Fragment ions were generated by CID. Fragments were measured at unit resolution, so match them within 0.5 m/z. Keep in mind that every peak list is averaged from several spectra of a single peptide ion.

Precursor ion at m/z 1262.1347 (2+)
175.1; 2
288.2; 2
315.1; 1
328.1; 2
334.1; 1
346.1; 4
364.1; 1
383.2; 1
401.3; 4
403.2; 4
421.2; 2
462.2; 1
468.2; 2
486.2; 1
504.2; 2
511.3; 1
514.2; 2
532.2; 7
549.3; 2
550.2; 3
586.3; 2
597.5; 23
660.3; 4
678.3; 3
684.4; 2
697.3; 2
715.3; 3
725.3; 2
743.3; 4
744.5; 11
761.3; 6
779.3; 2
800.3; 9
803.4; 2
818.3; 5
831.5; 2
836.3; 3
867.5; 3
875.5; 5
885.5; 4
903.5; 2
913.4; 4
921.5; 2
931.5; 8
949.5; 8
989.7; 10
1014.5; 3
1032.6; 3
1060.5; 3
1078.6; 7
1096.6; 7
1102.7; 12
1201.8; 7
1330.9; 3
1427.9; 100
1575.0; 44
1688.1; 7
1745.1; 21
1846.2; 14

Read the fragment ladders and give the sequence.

The uncharged mass of the precursor at m/z 1262.1347 (2+) is 2522.255 Da.

y series from the C-terminal end, starting value H2O + H+ (19.018):
y1 175.1: +156.1 = R
y2 288.2: +113.1 = L/I
y3 401.3: +113.1 = L/I
y5 597.5: +196.2 = a mass that would fit P + V
y6 744.5: +147.0 = F
y7 875.5: +131.0 = M
y8 989.7: +114.2 = N
y9 1102.7: +113.0 = L/I
y10 1201.8: +99.1 = V
y11 1330.9: +129.1 = E
y12 1427.9: +97.0 = P
y13 1575.0: +147.1 = F
y14 1688.1: +113.1 = L/I
y15 1745.1: +57.0 = G
y16 1846.2: +101.1 = T
Taking the last y ion from MH+ leaves 677.1 = unidentified residues

From the N-terminus, the b series, with one proton (1.007) as its origin:
b ion 364.1: +363.1 = unidentified residues
b ion 421.2: +57.1 = G
b ion 550.2: +129.0 = E
b ion 678.3: +128.1 = K/Q
b ion 779.3: +101.0 = T
b ion 836.3: +57.0 = G
b ion 949.5: +113.2 = L/I
b ion 1096.6: +147.1 = F

Sequence with mass gaps: <gap 363.1>GE(K/Q)TGLFPEVLNMF<gap 196.2>LLR. Each L may be isoleucine.

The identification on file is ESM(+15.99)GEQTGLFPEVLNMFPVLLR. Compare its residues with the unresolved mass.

ESM(+15.99) accounts for the 363.1 gap (calc. 363.110).
PV accounts for the 196.2 gap (calc. 196.121).
Total: 2522.255 Da calculated, 2522.255 Da from the precursor.

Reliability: 0.99
Marked peaks:
y1 175.1
y2 288.2
b3-H2O 346.1
b3 364.1
y3 401.3
b4-H2O 403.2
b4 421.2
b5-H2O 532.2
b5 550.2
y5 597.5
b6-H2O 660.3
b6 678.3
y6 744.5
b7-H2O 761.3
b7 779.3
b8-H2O 818.3
b8 836.3
y7 875.5
a9 921.5
b9-H2O 931.5
b9 949.5
y8 989.7
b10-H2O 1078.6
b10 1096.6
y9 1102.7
y10 1201.8
y11 1330.9
y12 1427.9
y13 1575.0
y14 1688.1
y15 1745.1
y16 1846.2